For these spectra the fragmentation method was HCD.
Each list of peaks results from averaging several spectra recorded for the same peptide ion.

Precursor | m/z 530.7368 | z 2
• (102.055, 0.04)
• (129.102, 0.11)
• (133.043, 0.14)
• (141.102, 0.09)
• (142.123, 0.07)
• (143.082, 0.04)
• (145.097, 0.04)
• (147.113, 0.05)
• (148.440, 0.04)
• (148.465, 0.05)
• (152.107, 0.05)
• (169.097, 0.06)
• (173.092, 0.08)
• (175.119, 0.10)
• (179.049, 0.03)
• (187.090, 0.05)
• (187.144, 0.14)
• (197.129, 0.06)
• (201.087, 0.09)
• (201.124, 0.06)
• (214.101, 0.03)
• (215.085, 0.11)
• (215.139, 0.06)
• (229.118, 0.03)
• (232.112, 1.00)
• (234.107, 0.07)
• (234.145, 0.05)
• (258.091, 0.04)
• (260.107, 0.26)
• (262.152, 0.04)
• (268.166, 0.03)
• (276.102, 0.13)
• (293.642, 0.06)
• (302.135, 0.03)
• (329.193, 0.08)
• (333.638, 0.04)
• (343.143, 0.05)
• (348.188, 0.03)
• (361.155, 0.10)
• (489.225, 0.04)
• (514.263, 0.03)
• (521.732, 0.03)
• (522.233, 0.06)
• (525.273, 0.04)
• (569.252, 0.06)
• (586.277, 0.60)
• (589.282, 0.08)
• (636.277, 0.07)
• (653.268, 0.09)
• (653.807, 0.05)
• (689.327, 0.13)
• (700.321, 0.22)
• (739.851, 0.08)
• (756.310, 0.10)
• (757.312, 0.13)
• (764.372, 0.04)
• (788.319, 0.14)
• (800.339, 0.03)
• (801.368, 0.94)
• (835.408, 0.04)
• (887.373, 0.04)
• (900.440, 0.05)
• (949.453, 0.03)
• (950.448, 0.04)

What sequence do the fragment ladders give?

The precursor's neutral mass is 1059.459 Da, given m/z 530.7368 and charge 2+.

y ions, from the C-terminus, starting at water plus a proton (19.018):
y1 175.119: +156.101 = R
y3 329.193: +154.074 = possibly G + P
y? 489.225: +160.032 = possibly C + G
y? 586.277: +97.052 = P
y? 700.321: +114.044 = N
y? 801.368: +101.047 = T
y? 900.440: +99.072 = V
Whole peptide (MH+) minus the last y ion: 160.03 = possibly C + G

b series, reading in from the N-terminus, initial value a proton (1.007):
b2 260.107: +259.100 = possibly C + R, or M + Q
b3 361.155: +101.048 = T

From these steps alone: {160.03}VTNP{160.032}{154.074}R.

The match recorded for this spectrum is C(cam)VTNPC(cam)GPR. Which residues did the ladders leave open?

Gap 160.03 -> C(cam) (160.031)
Gap 160.032 -> C(cam) (160.031)
Gap 154.074 -> GP (154.074)
Peptide mass: 1059.459 Da (calculated).

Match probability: 0.99
Peak assignments:
175.12 → y1
329.19 → y3
489.23 → y4
586.28 → y5
293.64 → y5(2+)
700.32 → y6
801.37 → y7
900.44 → y8
260.11 → b2
361.16 → b3
569.25 → y5-17
343.14 → b3-18
133.04 → a1
232.11 → a2
521.73 → precursor-18(2+)
201.12 → VT internal
258.09 → PC(cam) internal